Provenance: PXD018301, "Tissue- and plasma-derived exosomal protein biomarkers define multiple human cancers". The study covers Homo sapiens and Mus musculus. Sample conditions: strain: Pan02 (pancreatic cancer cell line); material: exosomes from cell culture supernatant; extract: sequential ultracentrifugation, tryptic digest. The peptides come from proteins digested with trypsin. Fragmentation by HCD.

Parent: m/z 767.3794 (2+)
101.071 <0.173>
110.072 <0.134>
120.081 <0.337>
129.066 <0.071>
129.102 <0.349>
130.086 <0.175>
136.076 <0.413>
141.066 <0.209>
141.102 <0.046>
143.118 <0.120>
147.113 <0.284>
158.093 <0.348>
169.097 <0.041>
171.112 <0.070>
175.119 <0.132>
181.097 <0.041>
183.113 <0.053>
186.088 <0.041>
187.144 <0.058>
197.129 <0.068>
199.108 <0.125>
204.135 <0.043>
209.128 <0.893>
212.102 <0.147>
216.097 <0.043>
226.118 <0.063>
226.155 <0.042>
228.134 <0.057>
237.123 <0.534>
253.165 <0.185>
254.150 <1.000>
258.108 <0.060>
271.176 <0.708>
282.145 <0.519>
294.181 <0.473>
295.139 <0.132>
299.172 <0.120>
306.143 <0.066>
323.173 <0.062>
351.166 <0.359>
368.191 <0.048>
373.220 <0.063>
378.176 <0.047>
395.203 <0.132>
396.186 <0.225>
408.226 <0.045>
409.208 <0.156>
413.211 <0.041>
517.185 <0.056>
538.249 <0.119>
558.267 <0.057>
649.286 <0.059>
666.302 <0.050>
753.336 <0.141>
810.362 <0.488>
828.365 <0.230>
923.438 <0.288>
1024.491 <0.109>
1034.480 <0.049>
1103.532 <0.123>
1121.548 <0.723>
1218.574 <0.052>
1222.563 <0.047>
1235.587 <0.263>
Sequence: [Carbamidomethyl]-QINPTLGSQEDFK
How sure: 0.45
Measured neutral mass: 1532.744 Da
Explained peaks: y1 at 147.113 | y2 at 294.181 | y3 at 409.208 | y4 at 538.249 | y5 at 666.302 | y6 at 753.336 | y7 at 810.362 | y8 at 923.438 | y9 at 1024.491 | y10 at 1121.548 | y11 at 1235.587 | b1 at 186.088 | b2 at 299.172 | b3 at 413.211 | y1-H2O at 129.102 | y1-NH3 at 130.086 | y5-NH3 at 649.286 | y10-H2O at 1103.532 | y11-NH3 at 1218.574 | b2-NH3 at 282.145 | b3-H2O at 395.203 | b3-NH3 at 396.186 | b11-H2O at 1222.563 | a1 at 158.093 | a2 at 271.176 | int LG-CO at 143.118 | int LG at 171.112 | int PT-H2O at 181.097 | int PT at 199.108 | int NP at 212.102 | int SQ at 216.097 | int IN at 228.134 | int QE at 258.108 | imm. Q at 101.071 | imm. F at 120.081